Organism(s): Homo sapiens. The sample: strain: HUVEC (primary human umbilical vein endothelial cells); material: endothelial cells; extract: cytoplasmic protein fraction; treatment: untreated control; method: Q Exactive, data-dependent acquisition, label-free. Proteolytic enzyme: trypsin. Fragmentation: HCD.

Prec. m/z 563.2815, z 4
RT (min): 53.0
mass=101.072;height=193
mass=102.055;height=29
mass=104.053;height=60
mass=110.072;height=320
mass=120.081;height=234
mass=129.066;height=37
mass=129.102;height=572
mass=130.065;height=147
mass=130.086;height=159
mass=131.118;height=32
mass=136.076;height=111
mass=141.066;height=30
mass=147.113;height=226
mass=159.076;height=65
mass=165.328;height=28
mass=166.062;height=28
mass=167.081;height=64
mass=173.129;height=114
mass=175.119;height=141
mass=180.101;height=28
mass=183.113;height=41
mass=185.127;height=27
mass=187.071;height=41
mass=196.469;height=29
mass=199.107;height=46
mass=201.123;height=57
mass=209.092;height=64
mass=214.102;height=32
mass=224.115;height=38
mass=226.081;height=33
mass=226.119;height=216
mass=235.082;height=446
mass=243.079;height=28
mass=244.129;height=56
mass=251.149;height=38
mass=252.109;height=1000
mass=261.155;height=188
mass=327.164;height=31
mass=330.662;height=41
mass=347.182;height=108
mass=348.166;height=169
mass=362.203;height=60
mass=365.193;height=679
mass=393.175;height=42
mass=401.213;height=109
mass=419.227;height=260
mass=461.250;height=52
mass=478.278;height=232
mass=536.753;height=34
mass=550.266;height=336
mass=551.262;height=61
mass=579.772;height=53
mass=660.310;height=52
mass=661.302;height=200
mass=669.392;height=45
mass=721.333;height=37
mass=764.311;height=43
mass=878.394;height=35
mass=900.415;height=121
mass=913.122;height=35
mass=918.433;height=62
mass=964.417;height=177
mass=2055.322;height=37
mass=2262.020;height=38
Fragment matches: 147.113 y_1 +K, 261.155 y_2 +N, 362.203 y_3 +T, 419.227 y_4 +G, 550.266 y_5 +M, 252.109 b_2 +NH, 365.193 b_3 +I, 478.278 b_4 +L, 579.772 b_10(2+), 129.102 y_1-H2O, 130.086 y_1-NH3, 244.129 y_2-NH3, 401.213 y_4-H2O, 660.310 y_6-H2O, 661.302 y_6-NH3, 330.662 y_6-H2O(2+), 235.082 b_2-NH3, 347.182 b_3-H2O, 348.166 b_3-NH3, 461.250 b_4-NH3, 224.115 a_2, 141.066 internal-GT-H2O, 159.076 internal-GT, 173.129 internal-IS-CO, 183.113 internal-IS-H2O, 201.123 internal-IS, 251.149 internal-HI, 101.072 imm. Q, 104.053 imm. M, 110.072 imm. H
Top candidate: NHILPPM(ox)DHSTISLQMGTNK
Assignment confidence: 90%
Chemical formula: C95H156N28O31S2
Cleavages seen: 9 of 19
Source protein: Calponin-2 (CNN2, Q99439)
Protein positions: 195-214
Residues the ladder does not order: N1-H2, P5-S10, T11-Q15